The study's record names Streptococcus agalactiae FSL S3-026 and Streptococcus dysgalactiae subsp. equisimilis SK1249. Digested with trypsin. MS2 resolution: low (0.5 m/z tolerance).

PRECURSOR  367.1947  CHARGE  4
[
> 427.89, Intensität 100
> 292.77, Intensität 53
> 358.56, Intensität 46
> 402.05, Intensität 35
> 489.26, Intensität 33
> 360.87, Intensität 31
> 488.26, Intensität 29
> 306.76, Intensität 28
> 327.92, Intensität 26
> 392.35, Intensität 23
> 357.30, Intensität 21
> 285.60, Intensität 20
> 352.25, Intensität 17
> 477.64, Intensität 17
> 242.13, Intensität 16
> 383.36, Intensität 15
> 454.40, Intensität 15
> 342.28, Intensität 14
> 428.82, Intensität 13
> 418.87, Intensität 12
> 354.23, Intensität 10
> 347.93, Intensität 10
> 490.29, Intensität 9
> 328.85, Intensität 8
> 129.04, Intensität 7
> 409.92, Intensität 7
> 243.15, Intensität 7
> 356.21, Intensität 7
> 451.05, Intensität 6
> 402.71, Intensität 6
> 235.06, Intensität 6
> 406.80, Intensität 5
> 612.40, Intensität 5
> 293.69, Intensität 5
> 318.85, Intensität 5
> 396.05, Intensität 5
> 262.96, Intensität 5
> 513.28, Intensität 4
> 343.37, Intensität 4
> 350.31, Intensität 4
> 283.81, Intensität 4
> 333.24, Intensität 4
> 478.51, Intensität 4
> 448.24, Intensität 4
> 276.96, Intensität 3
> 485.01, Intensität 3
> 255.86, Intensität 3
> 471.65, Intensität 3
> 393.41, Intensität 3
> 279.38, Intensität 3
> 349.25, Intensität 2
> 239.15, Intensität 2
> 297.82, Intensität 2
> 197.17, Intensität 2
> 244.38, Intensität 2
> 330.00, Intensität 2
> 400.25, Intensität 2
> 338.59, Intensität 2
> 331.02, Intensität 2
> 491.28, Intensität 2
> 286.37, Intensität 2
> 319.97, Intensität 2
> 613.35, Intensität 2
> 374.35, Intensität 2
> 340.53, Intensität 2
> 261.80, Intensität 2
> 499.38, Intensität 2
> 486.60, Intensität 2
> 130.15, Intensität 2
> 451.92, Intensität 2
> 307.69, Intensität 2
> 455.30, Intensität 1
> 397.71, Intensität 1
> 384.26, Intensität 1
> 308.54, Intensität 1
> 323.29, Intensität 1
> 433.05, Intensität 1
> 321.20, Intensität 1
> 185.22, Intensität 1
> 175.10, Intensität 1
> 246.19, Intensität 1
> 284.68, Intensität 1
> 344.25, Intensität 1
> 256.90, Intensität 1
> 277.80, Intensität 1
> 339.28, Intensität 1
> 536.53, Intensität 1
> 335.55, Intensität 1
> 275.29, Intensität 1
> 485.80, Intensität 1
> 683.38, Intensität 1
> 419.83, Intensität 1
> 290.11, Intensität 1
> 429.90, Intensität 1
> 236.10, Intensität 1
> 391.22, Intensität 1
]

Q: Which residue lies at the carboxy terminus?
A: It is arginine (R).

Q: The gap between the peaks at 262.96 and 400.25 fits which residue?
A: With a residue mass of 137.06, histidine (H) matches the gap of 137.29.

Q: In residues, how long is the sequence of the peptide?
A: Residue count: 13.

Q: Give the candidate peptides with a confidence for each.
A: DFHIVAETGIHAR - 0.99

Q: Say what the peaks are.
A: 235.06 is a2, 262.96 is b2, 285.60 is y8^3, 306.76 is b5^2, 327.92 is y6^2, 342.28 is b6^2, 383.36 is y3 or y7-H2O^2, 392.35 is y7^2, 400.25 is b3, 402.05 is y11^3, 406.80 is b7^2, 418.87 is y8-H2O^2, 427.89 is y8^2, 477.64 is y9^2, 513.28 is b4, 612.40 is b5, 613.35 is b5 isotope

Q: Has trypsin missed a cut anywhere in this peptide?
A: Missed sites: 0.

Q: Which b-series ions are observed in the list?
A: b2, b3, b4, b5, b6 and b7.